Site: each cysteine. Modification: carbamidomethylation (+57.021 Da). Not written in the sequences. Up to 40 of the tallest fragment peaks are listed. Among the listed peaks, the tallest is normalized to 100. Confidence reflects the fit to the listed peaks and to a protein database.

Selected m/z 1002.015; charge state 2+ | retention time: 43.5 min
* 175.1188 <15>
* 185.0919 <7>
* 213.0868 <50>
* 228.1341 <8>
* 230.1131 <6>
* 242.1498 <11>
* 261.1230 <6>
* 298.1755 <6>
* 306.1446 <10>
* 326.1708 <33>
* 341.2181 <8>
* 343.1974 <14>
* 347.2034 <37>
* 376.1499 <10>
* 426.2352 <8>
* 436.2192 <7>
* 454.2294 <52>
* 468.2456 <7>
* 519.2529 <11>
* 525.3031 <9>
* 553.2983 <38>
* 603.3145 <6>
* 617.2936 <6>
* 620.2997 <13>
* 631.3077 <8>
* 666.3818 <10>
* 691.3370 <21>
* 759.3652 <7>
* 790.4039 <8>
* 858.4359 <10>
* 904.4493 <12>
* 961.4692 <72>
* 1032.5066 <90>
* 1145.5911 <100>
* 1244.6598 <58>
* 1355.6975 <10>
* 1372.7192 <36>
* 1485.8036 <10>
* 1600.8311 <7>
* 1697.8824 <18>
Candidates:
#1 AAYPDLQVIAGNVATGDATR, 99%
PTMs: none
Formula: C86H139N25O30
Calculated monoisotopic mass: 2002.0120 Da
Intensity explained: 93%
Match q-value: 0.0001
Protein's organism: Roseburia intestinalis
Peak assignments: {"y12": 1145.5911, "y11": 1032.5066, "y10": 961.4692, "y13": 1244.6598, "internal PDLQ": 454.2294, "internal PD": 213.0868, "internal PDLQV": 553.2983, "y3": 347.2034, "y14": 1372.7192, "internal PDL": 326.1708, "y7": 691.3370, "y17": 1697.8824, "y1": 175.1188, "y6": 620.2997, "y9": 904.4493, "y5": 519.2529, "internal LQ": 242.1498, "internal PDLQVI": 666.3818, "internal YPD": 376.1499, "b8": 858.4359, "b3": 306.1446, "y14-NH3": 1355.6975, "y15": 1485.8036, "b6": 631.3077, "internal QV": 228.1341, "internal LQV": 341.2181, "y8": 790.4039, "b7": 759.3652, "internal PD-CO": 185.0919, "y16": 1600.8311, "internal YP": 261.1230, "a6": 603.3145, "internal ATG": 230.1131}

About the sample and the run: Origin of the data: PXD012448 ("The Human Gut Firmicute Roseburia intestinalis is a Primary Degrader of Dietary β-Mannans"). Source species: Roseburia intestinalis L1-82. Experimental condition: strain: L1-82; genome: PRJNA30005; medium: YCFA with 0.5% glucose; time: mid-exponential phase. enzyme=trypsin. MS2 spectra: HCD, acquired on Q Exactive.